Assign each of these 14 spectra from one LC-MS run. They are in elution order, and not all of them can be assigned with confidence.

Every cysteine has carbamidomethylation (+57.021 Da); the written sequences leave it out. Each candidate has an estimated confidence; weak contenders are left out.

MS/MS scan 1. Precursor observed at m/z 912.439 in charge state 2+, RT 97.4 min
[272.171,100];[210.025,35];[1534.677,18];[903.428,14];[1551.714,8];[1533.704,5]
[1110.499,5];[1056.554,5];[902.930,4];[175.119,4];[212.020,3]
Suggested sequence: QLVDEKHVEGWDDPR via the M+1 peak (35%); alternatively QLVDEKHVDAWDDPR via the M+1 peak (25%); alternatively other (40%)
More than one sequence is compatible with the scan.
What each peak is, taking the likeliest candidate:
175.119,y1
272.171,y2
902.930,prec-18(2+)
903.428,prec-17(2+)
1110.499,y9
1533.704,b13-18
1534.677,b13-17
1551.714,b13

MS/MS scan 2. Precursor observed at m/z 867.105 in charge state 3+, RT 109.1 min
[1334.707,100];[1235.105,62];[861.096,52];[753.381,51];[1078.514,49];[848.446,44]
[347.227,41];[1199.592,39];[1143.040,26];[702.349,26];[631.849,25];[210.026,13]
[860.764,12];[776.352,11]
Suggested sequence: KALENAINNLRGGAAVNDANAEESR via the M+2 peak (60%); alternatively other (40%)
What each peak is:
776.352,y7
860.764,prec-17(3+)
861.096,prec-17(3+) isotope
1078.514,y21(2+)
1143.040,y22(2+)
1199.592,y23(2+)
1235.105,y24(2+)
1334.707,b13-17

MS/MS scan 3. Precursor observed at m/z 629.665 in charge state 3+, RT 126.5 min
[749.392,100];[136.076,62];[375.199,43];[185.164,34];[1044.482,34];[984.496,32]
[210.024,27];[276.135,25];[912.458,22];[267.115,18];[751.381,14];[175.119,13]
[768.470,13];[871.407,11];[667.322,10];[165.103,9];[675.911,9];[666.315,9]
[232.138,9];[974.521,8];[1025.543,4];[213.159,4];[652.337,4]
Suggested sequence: GSKIEQFALYPYKEGR via the M+1 peak (90%)
Calculated monoisotopic mass: 1884.9734 Da | Matched intensity: 56% | Order not fixed by the main ion series: G1-A8, Y12-E14
What each peak is:
136.076,immonium Y
175.119,y1
232.138,y2
276.135,internal-QF
375.199,y6(2+)
652.337,y5
749.392,y6
912.458,y7
974.521,b9
1025.543,y8

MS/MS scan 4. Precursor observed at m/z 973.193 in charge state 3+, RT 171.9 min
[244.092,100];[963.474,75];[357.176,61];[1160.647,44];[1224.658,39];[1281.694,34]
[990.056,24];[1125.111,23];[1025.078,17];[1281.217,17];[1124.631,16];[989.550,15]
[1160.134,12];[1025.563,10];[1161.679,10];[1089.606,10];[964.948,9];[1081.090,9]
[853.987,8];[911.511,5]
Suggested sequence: DQIIEAAQAGVN[Deamidated]GYVVKPFTAQVLKEK (85%); alternatively other (15%)
Calculated monoisotopic mass: 2916.5597 Da | Matched intensity: 67% | Order not fixed by the main ion series: D1-Q2, A7-Q8, G10-V11, G13-K17, P18-K27
What each peak is:
244.092,b2
357.176,b3
853.987,y15(2+)
911.511,y16(2+)
989.550,y18(2+)
990.056,y18(2+) isotope
1025.078,y19(2+)
1124.631,y21(2+)
1160.134,y22(2+)
1160.647,y10
1224.658,y23(2+)
1281.217,y24(2+)

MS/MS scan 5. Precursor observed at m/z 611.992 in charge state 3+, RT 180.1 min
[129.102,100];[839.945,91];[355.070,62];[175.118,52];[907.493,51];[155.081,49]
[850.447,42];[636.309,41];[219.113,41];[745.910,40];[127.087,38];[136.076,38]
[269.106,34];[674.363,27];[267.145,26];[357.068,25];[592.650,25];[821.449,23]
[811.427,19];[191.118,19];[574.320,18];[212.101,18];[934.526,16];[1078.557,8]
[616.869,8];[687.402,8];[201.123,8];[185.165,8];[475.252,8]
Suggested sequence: GPGMEEGLKIFEEIKR via the M+1 peak (90%)
Calculated monoisotopic mass: 1831.9502 Da | Matched intensity: 40% | Order not fixed by the main ion series: G7-K9, F11-K15
What each peak is:
127.087,a2
155.081,b2
175.118,y1
212.101,b3
592.650,y15(3+)
616.869,y10(2+)
745.910,y12(2+)
811.427,y13(2+)
821.449,y6
839.945,y14(2+)
934.526,y7

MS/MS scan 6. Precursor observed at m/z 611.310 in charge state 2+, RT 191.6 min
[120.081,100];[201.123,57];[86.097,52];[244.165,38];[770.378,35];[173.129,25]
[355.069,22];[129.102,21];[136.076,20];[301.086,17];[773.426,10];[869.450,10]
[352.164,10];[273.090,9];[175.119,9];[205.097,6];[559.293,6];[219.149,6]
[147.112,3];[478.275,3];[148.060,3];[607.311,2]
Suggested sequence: FGFVYEGVFR via the M+1 peak (99%)
Calculated monoisotopic mass: 1219.6026 Da | Matched intensity: 42% | Order not fixed by the main ion series: F1-G2, G7-F9
What each peak is:
120.081,immonium F
136.076,immonium Y
175.119,y1
205.097,b2
352.164,b3
478.275,y4
607.311,y5
770.378,y6
869.450,y7

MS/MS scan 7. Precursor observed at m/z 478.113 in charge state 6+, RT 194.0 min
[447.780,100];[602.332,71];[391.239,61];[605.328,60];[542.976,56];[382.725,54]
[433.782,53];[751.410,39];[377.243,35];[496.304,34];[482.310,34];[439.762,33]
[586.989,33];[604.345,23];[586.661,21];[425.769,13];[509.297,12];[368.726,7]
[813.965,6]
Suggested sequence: TRKPANLIPLMTLLREHFKPMQVK via the M+2 peak (90%)
Calculated monoisotopic mass: 2860.6296 Da | Matched intensity: 56% | Order not fixed by the main ion series: T1-L7, L13-K19, P20-K24
What each peak is:
382.725,b7-17(2+)
391.239,b7(2+)
447.780,b8(2+)
496.304,b9(2+)
509.297,y12(3+)
542.976,y13(3+)
586.661,y14(3+)
602.332,y5
813.965,y13(2+)

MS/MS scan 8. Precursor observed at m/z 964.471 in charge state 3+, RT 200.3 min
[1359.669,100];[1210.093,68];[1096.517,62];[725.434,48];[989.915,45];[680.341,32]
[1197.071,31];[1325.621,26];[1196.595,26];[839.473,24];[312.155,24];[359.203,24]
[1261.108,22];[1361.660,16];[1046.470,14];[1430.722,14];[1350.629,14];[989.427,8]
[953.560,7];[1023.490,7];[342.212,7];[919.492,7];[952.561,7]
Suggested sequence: GLAGAESIFEQLDEAPEVDTGTVEKER via the M+1 peak (40%); alternatively GLAGAESIFEQLDEAPEVDTGTIEKDR via the M+1 peak (15%); alternatively other (45%)
More than one sequence is compatible with the scan.
What each peak is, taking the likeliest candidate:
680.341,y12(2+)
919.492,y8
1096.517,y19(2+)
1196.595,y21(2+)
1261.108,y22(2+)
1359.669,y12
1430.722,y13

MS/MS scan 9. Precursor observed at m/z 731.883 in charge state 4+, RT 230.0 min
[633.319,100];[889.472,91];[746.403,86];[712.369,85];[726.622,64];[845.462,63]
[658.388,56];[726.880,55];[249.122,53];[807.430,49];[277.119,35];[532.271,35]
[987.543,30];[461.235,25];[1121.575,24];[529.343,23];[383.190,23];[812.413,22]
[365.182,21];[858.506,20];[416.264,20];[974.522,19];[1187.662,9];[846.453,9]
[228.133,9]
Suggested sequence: EFINPEIDKLMYDKSIESLEILQR via the M+1 peak (85%); alternatively other (15%)
Calculated monoisotopic mass: 2922.5049 Da | Matched intensity: 29% | Order not fixed by the main ion series: E1-F2, I3-N4, P5-K14, S15-I16, S18-L19, L22-R24
What each peak is:
249.122,a2
277.119,b2
416.264,y3
529.343,y4
658.388,y5
807.430,y20(3+)
858.506,y7
987.543,y8
1187.662,y10

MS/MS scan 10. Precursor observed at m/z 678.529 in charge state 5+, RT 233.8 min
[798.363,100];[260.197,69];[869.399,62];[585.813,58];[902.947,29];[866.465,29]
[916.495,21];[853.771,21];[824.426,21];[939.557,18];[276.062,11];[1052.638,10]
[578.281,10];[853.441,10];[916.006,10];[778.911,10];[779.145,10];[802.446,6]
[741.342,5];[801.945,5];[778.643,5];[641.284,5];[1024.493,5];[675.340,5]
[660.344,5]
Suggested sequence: CDSDITHSPMFHQVEGLLIDRDINFADLK via the M+2 peak (90%)
Calculated monoisotopic mass: 3385.6071 Da | Matched intensity: 35% | Order not fixed by the main ion series: C1-D2, S3-H7, P9-Q13, G16-L18, I19-D27, L28-K29
What each peak is:
260.197,y2
276.062,b2
641.284,internal-PMFHQ
660.344,y11(2+)
801.945,y14(2+)
802.446,y7-18
824.426,y21(3+)
853.441,y22(3+)
853.771,y22(3+) isotope
866.465,y15(2+)
916.006,y16(2+)

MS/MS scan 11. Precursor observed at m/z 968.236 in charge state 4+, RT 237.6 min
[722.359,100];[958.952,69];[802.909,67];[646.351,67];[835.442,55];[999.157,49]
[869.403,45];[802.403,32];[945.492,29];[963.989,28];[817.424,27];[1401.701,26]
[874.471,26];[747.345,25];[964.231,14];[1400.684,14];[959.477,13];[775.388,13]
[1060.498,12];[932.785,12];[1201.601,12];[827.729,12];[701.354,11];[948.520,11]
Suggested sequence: RRDLAVVLNFLGEENLACASHDWQQAVEPLSSSR via the M+2 peak (55%); alternatively other (45%)
What each peak is:
646.351,y6
775.388,y7
827.729,b22(3+)
874.471,y8
945.492,y9
1201.601,y11

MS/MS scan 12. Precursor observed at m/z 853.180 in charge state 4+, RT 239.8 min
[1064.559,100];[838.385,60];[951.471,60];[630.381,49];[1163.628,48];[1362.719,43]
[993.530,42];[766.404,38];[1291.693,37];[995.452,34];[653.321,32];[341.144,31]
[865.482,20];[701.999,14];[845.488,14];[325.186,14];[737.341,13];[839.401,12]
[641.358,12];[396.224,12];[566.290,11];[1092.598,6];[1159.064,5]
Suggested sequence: CHFHVHIPSNPDFSSLNLAAAVQVLSYEVR via the M+2 peak (80%); alternatively CHFHVHIPSDPEFSSLNLGAAVQVLSYEVR via the M+1 peak (10%)
More than one sequence is compatible with the scan.
What each peak is, taking the likeliest candidate:
341.144,b5(2+)
566.290,y4
653.321,y5
766.404,y6
865.482,y7
993.530,y8
995.452,b17(2+)
1092.598,y9
1163.628,y10

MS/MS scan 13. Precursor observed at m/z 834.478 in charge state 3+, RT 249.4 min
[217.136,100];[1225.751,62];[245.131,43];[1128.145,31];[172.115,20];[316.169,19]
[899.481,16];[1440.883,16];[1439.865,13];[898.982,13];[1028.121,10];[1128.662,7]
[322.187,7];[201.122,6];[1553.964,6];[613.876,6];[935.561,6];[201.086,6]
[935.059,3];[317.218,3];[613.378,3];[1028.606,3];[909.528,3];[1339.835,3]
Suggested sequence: MLAESVDSLITIPNEKLLTILGK via the M+3 peak (60%); alternatively other (40%)
What each peak is:
201.086,internal-AE
201.122,internal-SL
217.136,a2
245.131,b2
316.169,b3
317.218,y3
613.378,y11(2+)
613.876,y11(2+) isotope
1225.751,y11
1439.865,y13

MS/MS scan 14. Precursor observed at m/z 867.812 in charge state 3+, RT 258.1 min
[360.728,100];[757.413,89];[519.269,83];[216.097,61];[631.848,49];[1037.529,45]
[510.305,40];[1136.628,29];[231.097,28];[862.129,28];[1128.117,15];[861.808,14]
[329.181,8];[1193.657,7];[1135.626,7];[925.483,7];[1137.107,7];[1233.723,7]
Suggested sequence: SQLANEVIVLRDGADALDYLLRR via the M+1 peak (90%)
Calculated monoisotopic mass: 2599.4082 Da | Matched intensity: 52% | Order not fixed by the main ion series: S1-Q2, A4-D12, G13-D15, A16-D18, Y19-L21
What each peak is:
216.097,b2
329.181,b3
360.728,y5(2+)
510.305,y8(2+)
631.848,y11(2+)
861.808,prec-17(3+)
1128.117,y20-17(2+)
1135.626,b21(2+)
1136.628,y20(2+)

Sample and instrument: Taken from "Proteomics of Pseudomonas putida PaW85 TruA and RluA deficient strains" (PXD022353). The biological source of the sample is Pseudomonas putida KT2440. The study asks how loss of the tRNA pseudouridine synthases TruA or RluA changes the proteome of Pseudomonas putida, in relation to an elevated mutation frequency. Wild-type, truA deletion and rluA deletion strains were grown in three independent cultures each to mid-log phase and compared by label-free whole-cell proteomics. Conditions of this sample: strain: PaW85 (KT2440 isogenic); material: whole cells; genotype: rluA deletion; medium: M9 glucose + casamino acids; time: mid-log phase. The sample was digested using trypsin. MS used: LTQ Orbitrap XL.